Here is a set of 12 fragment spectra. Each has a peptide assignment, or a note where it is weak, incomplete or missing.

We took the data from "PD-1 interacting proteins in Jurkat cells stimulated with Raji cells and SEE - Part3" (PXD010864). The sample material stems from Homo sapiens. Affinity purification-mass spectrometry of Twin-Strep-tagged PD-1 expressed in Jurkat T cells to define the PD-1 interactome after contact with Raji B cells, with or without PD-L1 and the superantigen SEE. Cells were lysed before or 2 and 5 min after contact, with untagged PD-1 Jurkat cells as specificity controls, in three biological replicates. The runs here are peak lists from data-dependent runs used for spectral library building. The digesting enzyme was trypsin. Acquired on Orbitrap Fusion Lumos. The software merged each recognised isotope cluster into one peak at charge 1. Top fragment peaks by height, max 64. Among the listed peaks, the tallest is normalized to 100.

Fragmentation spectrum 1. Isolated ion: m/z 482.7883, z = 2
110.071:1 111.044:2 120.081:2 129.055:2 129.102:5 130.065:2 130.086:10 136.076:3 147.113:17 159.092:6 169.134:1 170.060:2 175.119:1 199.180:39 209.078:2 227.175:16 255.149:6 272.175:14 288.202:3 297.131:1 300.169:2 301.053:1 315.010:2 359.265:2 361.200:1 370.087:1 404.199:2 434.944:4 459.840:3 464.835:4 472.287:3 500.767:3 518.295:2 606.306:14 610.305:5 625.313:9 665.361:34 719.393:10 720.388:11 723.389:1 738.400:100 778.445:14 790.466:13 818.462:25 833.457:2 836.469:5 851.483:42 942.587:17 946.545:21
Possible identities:
- LLLEDLVK, carrying a sodium ion in place of a proton (+21.982 Da) at an undetermined site, 0.90
Assignments: 129.102 (y1-H2O), 130.086 (y1-NH3), 147.113 (y1), 199.180 (a2), 227.175 (b2), 359.265 (y3), 606.306 (b5), 625.313 (y5), 719.393 (b6), 720.388 (y6-H2O), 738.400 (y6), 790.466 (a7), 818.462 (b7), 851.483 (y7)

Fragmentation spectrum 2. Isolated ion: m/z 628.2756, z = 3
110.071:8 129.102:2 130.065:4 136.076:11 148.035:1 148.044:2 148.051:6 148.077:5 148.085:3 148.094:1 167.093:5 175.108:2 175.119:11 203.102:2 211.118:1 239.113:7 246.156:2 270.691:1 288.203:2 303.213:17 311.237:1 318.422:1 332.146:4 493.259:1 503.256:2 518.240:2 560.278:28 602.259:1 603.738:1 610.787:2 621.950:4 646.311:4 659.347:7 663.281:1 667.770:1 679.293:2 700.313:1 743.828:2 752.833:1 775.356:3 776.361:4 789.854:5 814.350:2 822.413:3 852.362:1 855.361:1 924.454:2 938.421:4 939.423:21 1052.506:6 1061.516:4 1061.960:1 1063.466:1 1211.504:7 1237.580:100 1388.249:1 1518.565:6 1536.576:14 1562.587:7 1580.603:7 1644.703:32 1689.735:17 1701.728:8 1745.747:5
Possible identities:
- HTPLVEFEEEESDKR with a calcium ion in place of two protons (+37.947 Da) (unlocalised), 0.35
Assignments: 110.071 (imm(H)), 175.119 (y1), 211.118 (a2), 239.113 (b2), 303.213 (y2), 659.347 (b6-H2O), 1562.587 (b13-H2O), 1580.603 (b13), 1644.703 (y13), 1745.747 (y14)

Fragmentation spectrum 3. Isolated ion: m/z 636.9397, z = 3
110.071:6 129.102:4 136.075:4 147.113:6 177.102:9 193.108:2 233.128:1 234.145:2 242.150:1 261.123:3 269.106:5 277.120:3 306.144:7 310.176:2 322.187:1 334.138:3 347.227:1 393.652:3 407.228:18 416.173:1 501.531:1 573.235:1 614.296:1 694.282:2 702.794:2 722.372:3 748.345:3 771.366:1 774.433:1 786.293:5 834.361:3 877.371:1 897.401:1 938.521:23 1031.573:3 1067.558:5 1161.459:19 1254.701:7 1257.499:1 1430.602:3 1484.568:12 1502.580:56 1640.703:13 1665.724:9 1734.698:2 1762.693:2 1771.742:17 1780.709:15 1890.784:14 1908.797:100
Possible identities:
- HMFHVAWVDPEDPYK + a calcium ion in place of two protons (+37.947 Da) (site open), 0.90
Assignments: 110.071 (imm(H)), 129.102 (y1-H2O), 136.075 (imm(Y)), 147.113 (y1), 233.128 (int PY-CO), 261.123 (int PY), 269.106 (b2), 277.120 (b4++), 310.176 (y2), 407.228 (y3), 416.173 (b3), 694.282 (b11++), 748.345 (y6), 877.371 (y14-H2O++), 1161.459 (b9), 1257.499 (y10), 1484.568 (b12-H2O), 1502.580 (b12), 1640.703 (y13), 1734.698 (a14), 1762.693 (b14), 1771.742 (y14), 1908.797 (parent)

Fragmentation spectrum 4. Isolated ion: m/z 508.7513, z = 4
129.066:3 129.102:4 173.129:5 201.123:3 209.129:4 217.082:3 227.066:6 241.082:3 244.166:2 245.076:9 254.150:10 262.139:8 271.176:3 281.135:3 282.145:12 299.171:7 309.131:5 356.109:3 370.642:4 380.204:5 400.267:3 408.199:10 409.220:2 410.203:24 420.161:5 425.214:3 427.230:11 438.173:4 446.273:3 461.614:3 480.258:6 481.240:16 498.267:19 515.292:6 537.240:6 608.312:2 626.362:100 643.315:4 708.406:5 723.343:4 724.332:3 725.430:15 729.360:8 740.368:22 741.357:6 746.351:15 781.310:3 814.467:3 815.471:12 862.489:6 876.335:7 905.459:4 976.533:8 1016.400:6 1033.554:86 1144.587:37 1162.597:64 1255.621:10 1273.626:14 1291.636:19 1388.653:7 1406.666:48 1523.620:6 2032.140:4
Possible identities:
- (+57.02)-QLQAQDEEGGGHVPERPK, 0.45
Assignments: 129.102 (y1-H2O), 217.082 (int DE-CO), 227.066 (int DE-H2O), 244.166 (y2), 245.076 (int DE), 271.176 (a2), 282.145 (b2-NH3), 299.171 (b2), 309.131 (int GGGH), 400.267 (y3), 409.220 (b3-H2O), 410.203 (b3-NH3), 427.230 (b3), 480.258 (b4-H2O), 481.240 (b4-NH3), 498.267 (b4), 608.312 (b5-H2O), 626.362 (y5), 708.406 (y6-NH3), 723.343 (b6-H2O), 724.332 (b6-NH3), 725.430 (y6), 741.357 (b6), 862.489 (y7), 976.533 (y9), 1033.554 (y10), 1144.587 (y11-H2O), 1162.597 (y11), 1273.626 (y12-H2O), 1291.636 (y12), 1388.653 (y13-H2O), 1406.666 (y13)

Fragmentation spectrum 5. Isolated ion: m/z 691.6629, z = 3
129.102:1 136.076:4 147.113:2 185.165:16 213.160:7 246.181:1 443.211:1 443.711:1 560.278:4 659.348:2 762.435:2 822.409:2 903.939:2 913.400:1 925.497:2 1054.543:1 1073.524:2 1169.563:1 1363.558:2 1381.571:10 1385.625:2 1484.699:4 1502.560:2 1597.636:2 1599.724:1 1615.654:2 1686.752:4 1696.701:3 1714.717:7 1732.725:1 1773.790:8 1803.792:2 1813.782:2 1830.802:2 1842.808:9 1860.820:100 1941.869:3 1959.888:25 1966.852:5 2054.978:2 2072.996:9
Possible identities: none found

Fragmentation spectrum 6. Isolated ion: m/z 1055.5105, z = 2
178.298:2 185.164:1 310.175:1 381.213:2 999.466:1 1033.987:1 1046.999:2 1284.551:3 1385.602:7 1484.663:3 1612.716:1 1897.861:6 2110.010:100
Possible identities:
- IVGLDQVTGMTETAFGSAYK, carrying a sodium ion in place of a proton (+21.982 Da) at an undetermined site, 0.40
Assignments: 185.164 (a2), 310.175 (y2), 381.213 (y3), 1046.999 (parent-NH3++), 1284.551 (y12), 1385.602 (y13), 1484.663 (y14), 1612.716 (y15), 1897.861 (y18), 2110.010 (parent)

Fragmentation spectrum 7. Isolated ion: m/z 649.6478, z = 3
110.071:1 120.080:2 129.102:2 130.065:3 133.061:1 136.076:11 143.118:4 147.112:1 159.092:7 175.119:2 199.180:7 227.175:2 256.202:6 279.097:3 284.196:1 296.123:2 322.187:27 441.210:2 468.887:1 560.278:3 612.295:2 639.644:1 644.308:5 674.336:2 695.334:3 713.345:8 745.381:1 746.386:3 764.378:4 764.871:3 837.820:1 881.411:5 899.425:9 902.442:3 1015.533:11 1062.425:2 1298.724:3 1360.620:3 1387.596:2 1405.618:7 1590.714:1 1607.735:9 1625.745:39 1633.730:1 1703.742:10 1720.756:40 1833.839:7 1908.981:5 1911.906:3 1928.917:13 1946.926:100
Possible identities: unassigned

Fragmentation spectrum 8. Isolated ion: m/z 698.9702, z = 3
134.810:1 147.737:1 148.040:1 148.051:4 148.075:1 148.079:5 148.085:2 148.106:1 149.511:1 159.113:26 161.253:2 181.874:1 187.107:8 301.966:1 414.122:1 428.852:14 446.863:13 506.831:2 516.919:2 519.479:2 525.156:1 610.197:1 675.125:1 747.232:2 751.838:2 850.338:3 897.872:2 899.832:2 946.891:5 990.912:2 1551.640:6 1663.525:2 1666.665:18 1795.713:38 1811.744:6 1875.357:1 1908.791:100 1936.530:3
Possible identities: no reliable match

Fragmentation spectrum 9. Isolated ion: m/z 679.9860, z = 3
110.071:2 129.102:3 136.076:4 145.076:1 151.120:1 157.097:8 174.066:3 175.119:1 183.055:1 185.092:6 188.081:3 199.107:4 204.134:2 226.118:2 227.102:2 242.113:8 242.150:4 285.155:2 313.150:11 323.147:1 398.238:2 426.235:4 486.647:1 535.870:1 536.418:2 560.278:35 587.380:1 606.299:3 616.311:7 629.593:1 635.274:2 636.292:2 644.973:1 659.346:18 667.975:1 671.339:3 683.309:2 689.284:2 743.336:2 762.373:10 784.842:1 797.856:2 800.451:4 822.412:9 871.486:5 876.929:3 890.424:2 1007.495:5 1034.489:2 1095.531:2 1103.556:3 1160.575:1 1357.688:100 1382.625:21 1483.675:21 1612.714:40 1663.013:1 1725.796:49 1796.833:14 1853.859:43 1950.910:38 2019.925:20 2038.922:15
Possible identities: not identified

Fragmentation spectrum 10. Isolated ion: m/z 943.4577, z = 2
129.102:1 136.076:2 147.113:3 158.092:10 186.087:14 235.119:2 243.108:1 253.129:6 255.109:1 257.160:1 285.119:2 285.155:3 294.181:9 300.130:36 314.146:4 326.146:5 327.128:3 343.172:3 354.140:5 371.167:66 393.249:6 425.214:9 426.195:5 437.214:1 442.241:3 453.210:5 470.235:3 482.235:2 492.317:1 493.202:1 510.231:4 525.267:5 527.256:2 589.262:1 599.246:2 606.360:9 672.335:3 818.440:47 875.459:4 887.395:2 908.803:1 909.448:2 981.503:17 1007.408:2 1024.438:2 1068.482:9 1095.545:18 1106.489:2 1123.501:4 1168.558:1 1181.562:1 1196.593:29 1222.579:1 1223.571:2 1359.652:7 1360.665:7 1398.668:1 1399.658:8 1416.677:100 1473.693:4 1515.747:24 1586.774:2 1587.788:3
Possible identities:
- (+57.02)-GANAVGYTNYPDNVVFK, 0.60
Assignments: 129.102 (y1-H2O), 136.076 (imm(Y)), 147.113 (y1), 158.092 (a2), 186.087 (b2), 285.155 (int NAV), 294.181 (y2), 300.130 (b3), 327.128 (int PDN), 343.172 (a4), 354.140 (b4-NH3), 371.167 (b4), 393.249 (y3), 426.195 (int PDNV), 442.241 (a5), 453.210 (b5-NH3), 470.235 (b5), 492.317 (y4), 510.231 (b6-NH3), 525.267 (int PDNVV), 527.256 (b6), 606.360 (y5), 672.335 (int PDNVVF), 818.440 (y7), 887.395 (b9-H2O), 981.503 (y8), 1068.482 (b10), 1095.545 (y9), 1196.593 (y10), 1359.652 (y11), 1360.665 (y11 13C), 1398.668 (y12-H2O), 1399.658 (y12-NH3), 1416.677 (y12), 1515.747 (y13), 1586.774 (y14), 1587.788 (y14 13C)

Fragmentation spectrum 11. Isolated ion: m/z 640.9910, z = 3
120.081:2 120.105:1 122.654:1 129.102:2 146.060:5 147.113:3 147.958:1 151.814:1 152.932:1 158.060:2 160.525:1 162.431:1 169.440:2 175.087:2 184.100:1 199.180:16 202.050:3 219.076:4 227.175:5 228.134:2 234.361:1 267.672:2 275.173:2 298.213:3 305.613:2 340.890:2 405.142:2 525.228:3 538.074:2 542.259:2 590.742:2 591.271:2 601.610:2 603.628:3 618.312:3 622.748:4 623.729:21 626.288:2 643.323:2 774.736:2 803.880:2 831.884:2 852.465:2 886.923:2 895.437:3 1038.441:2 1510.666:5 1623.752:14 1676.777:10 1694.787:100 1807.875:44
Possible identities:
- ILAIGLINEALDEGDAQK + a calcium ion in place of two protons (+37.947 Da) (site open), 0.40
Assignments: 129.102 (y1-H2O), 147.113 (y1), 199.180 (a2), 227.175 (b2), 228.134 (int IN), 275.173 (y2), 298.213 (b3), 895.437 (y17-H2O++), 1510.666 (y14), 1623.752 (y15), 1676.777 (y16-H2O), 1694.787 (y16), 1807.875 (y17)

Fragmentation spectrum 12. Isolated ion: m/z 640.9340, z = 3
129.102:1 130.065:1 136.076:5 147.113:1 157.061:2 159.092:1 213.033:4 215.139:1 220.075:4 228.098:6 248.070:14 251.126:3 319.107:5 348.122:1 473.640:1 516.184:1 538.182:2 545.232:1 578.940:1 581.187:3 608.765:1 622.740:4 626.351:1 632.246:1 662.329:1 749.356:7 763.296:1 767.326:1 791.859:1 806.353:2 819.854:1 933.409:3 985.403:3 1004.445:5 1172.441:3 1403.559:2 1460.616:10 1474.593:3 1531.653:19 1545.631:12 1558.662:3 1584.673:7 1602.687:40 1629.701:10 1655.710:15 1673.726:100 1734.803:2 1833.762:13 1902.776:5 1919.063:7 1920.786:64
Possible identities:
- SC(+57.02)AAAGTEC(+57.02)LISGWGNTK, carrying a calcium ion in place of two protons (+37.947 Da) at an undetermined site, 0.40
Assignments: 129.102 (y1-H2O), 147.113 (y1), 159.092 (imm(W)), 220.075 (a2), 248.070 (b2), 319.107 (b3), 662.329 (y6), 749.356 (y7), 1172.441 (b11), 1460.616 (y13), 1531.653 (y14), 1584.673 (y15-H2O), 1602.687 (y15), 1655.710 (y16-H2O), 1673.726 (y16), 1833.762 (y17), 1920.786 (parent)